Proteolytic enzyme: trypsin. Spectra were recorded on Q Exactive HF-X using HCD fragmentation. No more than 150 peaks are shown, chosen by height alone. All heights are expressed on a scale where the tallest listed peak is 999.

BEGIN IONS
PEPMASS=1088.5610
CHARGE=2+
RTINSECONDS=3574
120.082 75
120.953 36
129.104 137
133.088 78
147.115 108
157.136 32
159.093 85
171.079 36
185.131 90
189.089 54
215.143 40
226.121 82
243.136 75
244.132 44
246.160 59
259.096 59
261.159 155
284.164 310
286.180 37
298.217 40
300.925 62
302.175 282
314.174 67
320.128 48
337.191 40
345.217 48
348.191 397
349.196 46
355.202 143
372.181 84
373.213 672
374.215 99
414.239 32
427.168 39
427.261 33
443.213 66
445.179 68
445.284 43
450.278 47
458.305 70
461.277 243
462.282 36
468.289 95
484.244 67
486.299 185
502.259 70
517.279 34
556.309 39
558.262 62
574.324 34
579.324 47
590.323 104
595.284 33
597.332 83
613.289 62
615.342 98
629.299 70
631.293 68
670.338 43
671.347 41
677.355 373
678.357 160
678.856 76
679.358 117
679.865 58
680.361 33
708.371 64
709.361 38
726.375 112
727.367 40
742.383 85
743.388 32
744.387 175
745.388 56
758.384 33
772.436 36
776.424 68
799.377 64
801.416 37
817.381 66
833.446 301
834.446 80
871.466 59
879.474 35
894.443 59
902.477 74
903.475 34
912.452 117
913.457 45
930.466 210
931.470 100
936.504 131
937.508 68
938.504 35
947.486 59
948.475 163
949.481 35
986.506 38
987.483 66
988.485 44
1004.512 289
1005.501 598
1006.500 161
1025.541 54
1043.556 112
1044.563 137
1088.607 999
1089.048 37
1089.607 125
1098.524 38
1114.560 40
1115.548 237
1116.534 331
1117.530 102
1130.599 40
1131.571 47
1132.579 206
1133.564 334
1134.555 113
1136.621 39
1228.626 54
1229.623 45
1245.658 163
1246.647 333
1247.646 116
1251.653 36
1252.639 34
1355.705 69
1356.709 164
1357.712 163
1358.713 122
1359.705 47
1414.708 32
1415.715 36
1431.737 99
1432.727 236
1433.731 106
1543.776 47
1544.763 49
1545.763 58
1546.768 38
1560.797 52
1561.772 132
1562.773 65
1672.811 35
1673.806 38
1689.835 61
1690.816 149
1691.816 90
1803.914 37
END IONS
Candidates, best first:
  STLAIEEWIQGN[+0.9840]GVSELSNK	confident, 98%
Monoisotopic mass: 2175.0695 Da; Error: +17.4 ppm; Explained intensity: 65%; Bonds covered: 18 of 19; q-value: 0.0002; Protein: Peptidyl-tRNA hydrolase (pth, A0AB35G1N0); Position in protein: 167-186; Species: Leuconostoc gelidum; Stretches of unproven order: S1-T2
Fragment ions: 373.213 -> b4 | 1005.501 -> y10 | 348.191 -> y3 | 677.355 -> y6 | 1133.564 -> y11 | 1246.647 -> y12 | 1116.534 -> y11-NH3 | 284.164 -> b3-H2O | 833.446 -> y8 | 302.175 -> b3 | 461.277 -> y4 | 1115.548 -> y11-H2O | 1432.727 -> y13 | 930.466 -> b8 | 486.299 -> b5 | 744.387 -> b7 | 948.475 -> y9 | 1006.500 -> y10 iso1 | 678.357 -> y6 iso1 | 261.159 -> y2 | 1690.816 -> y15 | 355.202 -> b4-H2O | 129.104 -> y1-H2O | 1044.563 -> b9 iso1 | 1561.772 -> y14 | 679.358 -> y6 iso2 | 912.452 -> b8-H2O | 1247.646 -> y12 iso1 | 1043.556 -> b9 | 726.375 -> b7-H2O | 147.115 -> y1 | 1433.731 -> y13 iso1 | 590.323 -> y5 | 1117.530 -> y11-NH3 iso1 | 931.470 -> b8 iso1 | 374.215 -> b4 iso1 | 615.342 -> b6 | 468.289 -> b5-H2O | 185.131 -> internal LA | 1691.816 -> y15 iso1 | 159.093 -> immonium W | 372.181 -> internal IEE | 597.332 -> b6-H2O | 834.446 -> y8 iso1 | 243.136 -> internal IE | 902.477 -> a8 | 458.305 -> a5 | 776.424 -> y7 | 445.179 -> internal EEW | 314.174 -> internal AIE | 987.483 -> y10-H2O | 1562.773 -> y14 iso1 | 558.262 -> internal IEEW | 259.096 -> internal EE | 745.388 -> b7 iso1 | 1025.541 -> b9-H2O | 189.089 -> b2 | 1228.626 -> b11 | 345.217 -> a4 | 349.196 -> y3 iso1 | 913.457 -> b8-H2O iso1 | 1229.623 -> b11 iso1 | 244.132 -> y2-NH3 | 988.485 -> y10-H2O iso1 | 215.143 -> internal TL | 298.217 -> internal LAI | 427.168 -> internal EEW-H2O | 1673.806 -> y15-H2O iso1 | 1803.914 -> y16 | 286.180 -> internal TLA | 1415.715 -> y13-H2O iso1 | 171.079 -> b2-H2O | 462.282 -> y4 iso1 | 949.481 -> y9 iso1 | 1672.811 -> y15-H2O | 903.475 -> a8 iso1 | 680.361 -> y6 iso3 | 427.261 -> internal LAIE | 157.136 -> internal LA-CO | 1414.708 -> y13-H2O